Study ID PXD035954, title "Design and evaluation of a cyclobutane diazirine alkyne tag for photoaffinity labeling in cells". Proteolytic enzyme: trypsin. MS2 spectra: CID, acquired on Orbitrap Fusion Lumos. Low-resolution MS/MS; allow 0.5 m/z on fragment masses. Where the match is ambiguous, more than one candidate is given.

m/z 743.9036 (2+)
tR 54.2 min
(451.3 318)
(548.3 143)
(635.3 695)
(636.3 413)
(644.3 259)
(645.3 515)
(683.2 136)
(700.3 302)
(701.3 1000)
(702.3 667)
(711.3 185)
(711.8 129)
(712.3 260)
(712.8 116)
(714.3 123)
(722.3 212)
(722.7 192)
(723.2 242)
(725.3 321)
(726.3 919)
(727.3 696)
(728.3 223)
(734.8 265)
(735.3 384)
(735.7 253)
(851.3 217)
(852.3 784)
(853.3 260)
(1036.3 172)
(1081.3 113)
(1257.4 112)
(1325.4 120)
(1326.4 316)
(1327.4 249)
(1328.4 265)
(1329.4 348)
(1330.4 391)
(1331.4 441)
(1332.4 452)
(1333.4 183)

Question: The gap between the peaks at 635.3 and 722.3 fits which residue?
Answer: It works out to 87.0, which fits serine (S) (residue mass 87.0).

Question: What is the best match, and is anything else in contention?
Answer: [+304.2071]-TNDSEGQK[+304.2071] (0.98)

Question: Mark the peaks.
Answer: 451.3 (y1), 635.3 (b3), 722.3 (b4), 735.3 (parent-H2O 2+), 851.3 (b5), 852.3 (y5), 853.3 (y5 isotope), 1036.3 (b7), 1081.3 (y7)